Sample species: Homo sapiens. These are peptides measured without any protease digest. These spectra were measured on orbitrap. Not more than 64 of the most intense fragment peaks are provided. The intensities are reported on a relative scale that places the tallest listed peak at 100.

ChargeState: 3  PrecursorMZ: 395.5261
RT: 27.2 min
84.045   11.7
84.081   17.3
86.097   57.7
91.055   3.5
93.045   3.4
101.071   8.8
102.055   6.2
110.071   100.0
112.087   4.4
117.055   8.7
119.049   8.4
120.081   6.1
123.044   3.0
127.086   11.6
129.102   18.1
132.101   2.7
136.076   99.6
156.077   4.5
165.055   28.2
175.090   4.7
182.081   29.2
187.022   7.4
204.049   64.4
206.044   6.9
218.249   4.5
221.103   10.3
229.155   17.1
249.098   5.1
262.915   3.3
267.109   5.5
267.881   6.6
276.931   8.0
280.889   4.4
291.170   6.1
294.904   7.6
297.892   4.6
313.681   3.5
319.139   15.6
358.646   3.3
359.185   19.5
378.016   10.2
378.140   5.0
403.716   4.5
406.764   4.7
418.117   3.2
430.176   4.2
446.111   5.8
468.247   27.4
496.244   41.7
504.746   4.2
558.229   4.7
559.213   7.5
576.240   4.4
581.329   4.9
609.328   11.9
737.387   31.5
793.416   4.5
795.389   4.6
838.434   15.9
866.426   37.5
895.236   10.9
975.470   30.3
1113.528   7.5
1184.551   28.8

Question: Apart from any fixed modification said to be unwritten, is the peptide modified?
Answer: None to report.

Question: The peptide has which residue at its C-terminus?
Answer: It is tyrosine (Y).

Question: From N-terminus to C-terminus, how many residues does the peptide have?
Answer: Its length is 9 residues.

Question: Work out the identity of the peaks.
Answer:
84.045 → imm. E-18
86.097 → imm. L/I
101.071 → imm. Q
102.055 → imm. E
110.071 → imm. H
112.087 → imm. R-17
136.076 → imm. Y
175.090 → a2
182.081 → y1
249.098 → internal EH-18
267.109 → internal EH
319.139 → y2
359.185 → b3
430.176 → y3-18
468.247 → a4
496.244 → b4
558.229 → y4-18
559.213 → y4-17
576.240 → y4
581.329 → a5
609.328 → b5
737.387 → b6
838.434 → a7
866.426 → b7
1113.528 → y8

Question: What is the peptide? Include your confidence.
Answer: AMRHIQEHY
Confidence: high

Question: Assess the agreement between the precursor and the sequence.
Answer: Referenced to the computed m/z of 395.5258, the error is +0.7 ppm.

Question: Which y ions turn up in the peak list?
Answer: y1, y2, y4 and y8.